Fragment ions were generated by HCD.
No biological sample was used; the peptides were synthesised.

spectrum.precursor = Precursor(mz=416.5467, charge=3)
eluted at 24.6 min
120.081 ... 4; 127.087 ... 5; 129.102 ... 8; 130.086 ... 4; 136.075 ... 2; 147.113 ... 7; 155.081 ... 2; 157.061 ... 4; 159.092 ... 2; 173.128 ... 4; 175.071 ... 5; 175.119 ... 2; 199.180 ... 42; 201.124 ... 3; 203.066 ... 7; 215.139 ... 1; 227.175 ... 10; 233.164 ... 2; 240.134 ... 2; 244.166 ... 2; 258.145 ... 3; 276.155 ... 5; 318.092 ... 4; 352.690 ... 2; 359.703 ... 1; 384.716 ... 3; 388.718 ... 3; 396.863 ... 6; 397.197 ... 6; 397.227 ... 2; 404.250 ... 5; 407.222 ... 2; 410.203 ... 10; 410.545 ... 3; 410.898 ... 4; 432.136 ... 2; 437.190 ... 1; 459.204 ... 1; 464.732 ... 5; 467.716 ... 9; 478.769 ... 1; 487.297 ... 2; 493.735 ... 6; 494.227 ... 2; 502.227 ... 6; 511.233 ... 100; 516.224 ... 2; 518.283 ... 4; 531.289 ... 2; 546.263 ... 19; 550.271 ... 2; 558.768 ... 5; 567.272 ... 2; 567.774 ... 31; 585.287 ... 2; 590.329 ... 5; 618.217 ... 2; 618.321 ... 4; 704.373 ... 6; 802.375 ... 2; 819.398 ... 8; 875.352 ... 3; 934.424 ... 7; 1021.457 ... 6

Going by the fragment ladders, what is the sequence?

Precursor m/z 416.5467, charge 3+, neutral mass 1246.618 Da.

Reading from the C-terminal end, the y series starts at water plus a proton (19.018):
y1 147.113: +128.095 = K
y2 276.155: +129.042 = E
y3 404.250: +128.095 = K
y4 590.329: +186.079 = W
y5 704.373: +114.044 = N
y6 819.398: +115.025 = D
y7 934.424: +115.026 = D
y8 1021.457: +87.033 = S
From the end of the y ladder to the whole peptide (MH+): 226.17 = a gap consistent with L/I + L/I

Putting the steps together: {226.17}SDDNWKEK. This is not a full sequence.

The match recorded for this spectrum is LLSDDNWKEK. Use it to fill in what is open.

- LL: calculated 226.168, observed 226.17
The whole peptide comes to 1246.619 Da, against 1246.618 measured.

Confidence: 99%
Assignments:
147.113,y1
276.155,y2
404.250,y3
590.329,y4
704.373,y5
352.690,y5^2
819.398,y6
410.203,y6^2
934.424,y7
467.716,y7^2
1021.457,y8
511.233,y8^2
567.774,y9^2
227.175,b2
129.102,y1-H2O
130.086,y1-NH3
258.145,y2-H2O
802.375,y6-NH3
459.204,y7-NH3^2
502.227,y8-H2O^2
558.768,y9-H2O^2
199.180,a2
410.545,p-H2O^3
173.128,int(LS-CO)
175.071,int(SD-CO)
201.124,int(LS)
203.066,int(SD)
318.092,int(SDD)
432.136,int(SDDN)
159.092,imm W